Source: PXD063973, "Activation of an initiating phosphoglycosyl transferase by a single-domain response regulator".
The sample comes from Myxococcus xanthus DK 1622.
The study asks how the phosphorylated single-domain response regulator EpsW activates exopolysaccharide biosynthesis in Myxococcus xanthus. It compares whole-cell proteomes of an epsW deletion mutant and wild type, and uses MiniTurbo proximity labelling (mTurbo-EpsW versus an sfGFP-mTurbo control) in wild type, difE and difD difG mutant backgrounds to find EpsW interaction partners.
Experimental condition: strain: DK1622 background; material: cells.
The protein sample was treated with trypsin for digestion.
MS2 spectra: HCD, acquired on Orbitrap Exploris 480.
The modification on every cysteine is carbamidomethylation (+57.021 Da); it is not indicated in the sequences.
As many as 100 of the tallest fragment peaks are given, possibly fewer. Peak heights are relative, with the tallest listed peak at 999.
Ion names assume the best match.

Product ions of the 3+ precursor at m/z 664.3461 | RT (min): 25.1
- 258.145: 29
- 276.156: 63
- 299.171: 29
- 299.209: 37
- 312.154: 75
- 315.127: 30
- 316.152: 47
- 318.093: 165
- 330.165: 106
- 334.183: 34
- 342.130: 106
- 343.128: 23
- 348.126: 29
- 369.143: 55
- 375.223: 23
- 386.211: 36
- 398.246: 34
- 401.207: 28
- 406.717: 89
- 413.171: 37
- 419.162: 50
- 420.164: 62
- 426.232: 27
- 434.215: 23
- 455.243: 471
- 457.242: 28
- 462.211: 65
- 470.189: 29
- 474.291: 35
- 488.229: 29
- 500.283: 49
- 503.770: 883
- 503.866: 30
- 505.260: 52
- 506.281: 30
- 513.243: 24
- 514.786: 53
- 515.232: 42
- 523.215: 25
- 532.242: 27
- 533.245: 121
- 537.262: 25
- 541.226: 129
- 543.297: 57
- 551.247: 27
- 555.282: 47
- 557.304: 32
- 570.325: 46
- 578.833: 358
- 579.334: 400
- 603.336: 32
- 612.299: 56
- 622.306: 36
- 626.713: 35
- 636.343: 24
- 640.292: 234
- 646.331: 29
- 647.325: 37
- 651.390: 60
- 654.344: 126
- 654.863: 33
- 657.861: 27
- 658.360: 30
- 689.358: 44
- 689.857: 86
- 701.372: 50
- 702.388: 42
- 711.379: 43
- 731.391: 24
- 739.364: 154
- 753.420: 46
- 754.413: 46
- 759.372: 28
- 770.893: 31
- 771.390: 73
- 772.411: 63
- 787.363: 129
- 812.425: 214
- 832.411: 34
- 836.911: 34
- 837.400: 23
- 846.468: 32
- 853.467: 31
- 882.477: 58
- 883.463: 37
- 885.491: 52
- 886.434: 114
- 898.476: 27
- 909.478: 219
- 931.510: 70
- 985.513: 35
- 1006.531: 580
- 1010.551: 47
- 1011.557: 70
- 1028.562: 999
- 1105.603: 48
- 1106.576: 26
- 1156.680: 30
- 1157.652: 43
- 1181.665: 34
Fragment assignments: 500.283 y4; 812.425 y7 +PTN; 406.717 y7++; 909.478 y8 +P; 455.243 y8++; 1006.531 y9 +P; 503.770 y9++; 1105.603 y10 +V; 702.388 y14++; 787.363 b8; 886.434 b9 +V; 657.861 y13-H2O++; 658.360 y13-NH3++; 759.372 a8; 299.171 int. AGAV; 342.130 int. PED; 470.189 int. PEDAG; 541.226 int. PEDAGA
Ranked matches:
* FVPEDAGAVVPPPTNPVER [probable, 90%]
Bond coverage: 7 of 18
Protein: Terpene synthase (MXAN_6247, Q1CYZ7)
Organism: Myxococcus xanthus
Measured neutral mass: 1990.016 Da
Termini: one end was not made by the enzyme
Order not fixed by the main ion series: F1-D5, A6-A8, P13-N15, P16-R19